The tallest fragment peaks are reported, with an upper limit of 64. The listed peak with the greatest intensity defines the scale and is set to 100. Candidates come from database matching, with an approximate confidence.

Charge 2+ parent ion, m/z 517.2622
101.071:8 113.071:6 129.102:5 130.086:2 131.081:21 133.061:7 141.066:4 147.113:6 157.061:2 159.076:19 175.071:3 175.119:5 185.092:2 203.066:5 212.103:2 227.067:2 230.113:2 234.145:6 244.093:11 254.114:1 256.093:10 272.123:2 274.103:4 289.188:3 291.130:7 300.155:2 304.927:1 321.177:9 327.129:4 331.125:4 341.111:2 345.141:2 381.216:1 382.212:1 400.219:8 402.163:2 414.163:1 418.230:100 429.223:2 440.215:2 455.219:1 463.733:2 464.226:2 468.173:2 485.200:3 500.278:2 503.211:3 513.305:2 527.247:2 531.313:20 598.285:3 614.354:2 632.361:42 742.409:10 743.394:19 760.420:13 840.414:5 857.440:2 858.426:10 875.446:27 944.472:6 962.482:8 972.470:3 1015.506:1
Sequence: ASDQTLPSSK [very strong, 99%]
Calculated monoisotopic mass: 1032.5088 Da
Share of listed intensity explained: 87%
Bond coverage: 9 of 9
Observed mass: 1032.510 Da
Marked peaks: 147.113 = y1 +K, 234.145 = y2 +S, 321.177 = y3 +S, 418.230 = y4 +P, 531.313 = y5 +L, 632.361 = y6 +T, 760.420 = y7 +Q, 875.446 = y8 +D, 962.482 = y9 +S, 159.076 = b2 +AS, 274.103 = b3 +D, 402.163 = b4 +Q, 503.211 = b5 +T, 129.102 = y1-18, 130.086 = y1-17, 400.219 = y4-18, 513.305 = y5-18, 614.354 = y6-18, 742.409 = y7-18, 743.394 = y7-17, 857.440 = y8-18, 858.426 = y8-17, 429.223 = y8-18^2, 944.472 = y9-18, 141.066 = b2-18, 256.093 = b3-18, 485.200 = b5-18, 598.285 = b6-18, 131.081 = a2, 157.061 = int. SS-18, 175.071 = int. SS, 185.092 = int. PS, 203.066 = int. SD, 212.103 = int. QT-18, 230.113 = int. QT, 244.093 = int. DQ, 254.114 = int. PSS-18, 272.123 = int. PSS, 327.129 = int. DQT-18, 331.125 = int. SDQ, 345.141 = int. DQT, 101.071 = Imm-Q

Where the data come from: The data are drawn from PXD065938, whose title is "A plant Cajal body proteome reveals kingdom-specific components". The sample analysed here came from Nicotiana benthamiana. Sample conditions: material: leaf nuclear fractions and isolated Cajal bodies; extract: fluorescence-activated sorted nuclei and particles, crosslink reversed; method: label-free, Orbitrap Exploris 480, top20 HCD; pooled peak list. The enzyme used for digestion was trypsin. Where isotope peaks gave a fragment's charge, it was converted to its singly charged m/z.